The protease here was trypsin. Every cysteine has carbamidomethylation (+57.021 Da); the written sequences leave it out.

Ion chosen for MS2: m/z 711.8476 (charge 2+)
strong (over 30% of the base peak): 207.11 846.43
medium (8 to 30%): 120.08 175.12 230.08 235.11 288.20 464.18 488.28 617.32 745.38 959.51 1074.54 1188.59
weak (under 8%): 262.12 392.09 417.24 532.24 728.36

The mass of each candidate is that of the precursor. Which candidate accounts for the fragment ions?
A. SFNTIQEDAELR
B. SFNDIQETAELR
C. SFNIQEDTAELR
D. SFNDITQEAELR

SFNDITQEAELR (D). Matching b and y ions: 7 for A, 10 for B, 7 for C and 12 for D.

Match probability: 99%
Fragment assignments:
120.08,F immonium
175.12,y1
207.11,a2
230.08,internal ND
235.11,b2
262.12,internal FN
288.20,y2
417.24,y3
464.18,b4
488.28,y4
617.32,y5
728.36,y6-NH3
745.38,y6
846.43,y7
959.51,y8
1074.54,y9
1188.59,y10